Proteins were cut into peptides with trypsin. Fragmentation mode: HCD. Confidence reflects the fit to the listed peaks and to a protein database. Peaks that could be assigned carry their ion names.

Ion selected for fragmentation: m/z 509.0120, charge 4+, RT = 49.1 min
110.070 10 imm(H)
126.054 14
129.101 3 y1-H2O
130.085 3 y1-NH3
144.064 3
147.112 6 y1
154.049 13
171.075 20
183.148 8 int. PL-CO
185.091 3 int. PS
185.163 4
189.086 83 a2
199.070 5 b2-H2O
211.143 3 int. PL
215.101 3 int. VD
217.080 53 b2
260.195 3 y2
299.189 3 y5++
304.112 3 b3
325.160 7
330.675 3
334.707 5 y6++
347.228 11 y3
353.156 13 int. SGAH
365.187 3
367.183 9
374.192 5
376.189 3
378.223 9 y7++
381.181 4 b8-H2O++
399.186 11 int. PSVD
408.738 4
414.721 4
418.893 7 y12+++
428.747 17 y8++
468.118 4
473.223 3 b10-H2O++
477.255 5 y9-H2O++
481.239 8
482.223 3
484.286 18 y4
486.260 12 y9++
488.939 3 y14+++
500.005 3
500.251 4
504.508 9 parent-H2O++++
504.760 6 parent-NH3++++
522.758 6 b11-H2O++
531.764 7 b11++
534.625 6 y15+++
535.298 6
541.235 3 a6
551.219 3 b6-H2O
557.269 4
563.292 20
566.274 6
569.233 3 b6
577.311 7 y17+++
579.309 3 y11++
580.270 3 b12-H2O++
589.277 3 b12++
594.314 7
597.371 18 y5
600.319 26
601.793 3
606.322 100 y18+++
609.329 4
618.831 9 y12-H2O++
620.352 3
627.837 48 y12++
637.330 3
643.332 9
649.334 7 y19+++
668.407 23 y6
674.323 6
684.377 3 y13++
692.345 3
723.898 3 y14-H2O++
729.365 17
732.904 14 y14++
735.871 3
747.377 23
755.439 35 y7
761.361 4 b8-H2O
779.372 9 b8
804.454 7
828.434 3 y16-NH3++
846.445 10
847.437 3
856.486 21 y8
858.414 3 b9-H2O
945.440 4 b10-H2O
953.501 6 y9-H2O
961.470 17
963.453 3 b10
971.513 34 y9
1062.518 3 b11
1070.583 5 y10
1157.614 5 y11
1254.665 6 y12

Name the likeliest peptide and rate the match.
SESGAHPLPSVDTSAIHSLK, near certain